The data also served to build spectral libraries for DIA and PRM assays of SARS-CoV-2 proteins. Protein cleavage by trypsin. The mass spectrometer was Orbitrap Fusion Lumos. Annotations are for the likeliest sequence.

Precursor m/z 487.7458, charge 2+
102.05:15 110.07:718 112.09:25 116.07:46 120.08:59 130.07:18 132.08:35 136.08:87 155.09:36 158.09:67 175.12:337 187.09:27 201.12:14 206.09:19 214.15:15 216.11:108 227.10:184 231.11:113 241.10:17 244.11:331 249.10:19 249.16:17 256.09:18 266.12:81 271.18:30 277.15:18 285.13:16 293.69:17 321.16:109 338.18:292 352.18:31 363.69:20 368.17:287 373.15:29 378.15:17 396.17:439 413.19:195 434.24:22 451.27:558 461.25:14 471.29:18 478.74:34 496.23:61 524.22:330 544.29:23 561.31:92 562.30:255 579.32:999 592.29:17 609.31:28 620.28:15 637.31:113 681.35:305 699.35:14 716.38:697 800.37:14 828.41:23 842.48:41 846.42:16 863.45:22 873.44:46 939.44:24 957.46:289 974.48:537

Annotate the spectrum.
[(579.32, "y4"), (110.07, "imm(H)"), (716.38, "y5"), (451.27, "y3"), (974.48, "p"), (396.17, "b3"), (175.12, "y1"), (524.22, "b4"), (338.18, "y2"), (368.17, "a3"), (562.30, "y4-17"), (413.19, "int. FHQ"), (231.11, "a2"), (637.31, "b5"), (321.16, "y2-17"), (561.31, "y4-18"), (136.08, "imm(Y)"), (266.12, "int. HQ"), (158.09, "y1-17"), (496.23, "a4"), (120.08, "imm(F)"), (478.74, "p-18^2"), (609.31, "a5"), (112.09, "imm(R-17)"), (434.24, "y3-17"), (863.45, "y6"), (241.10, "b2-18"), (378.15, "b3-18"), (846.42, "y6-17"), (285.13, "int. FH"), (620.28, "b5-17"), (800.37, "b6"), (699.35, "y5-17")]

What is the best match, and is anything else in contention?
[Gln->pyro-Glu]-QFHQLYR - very strong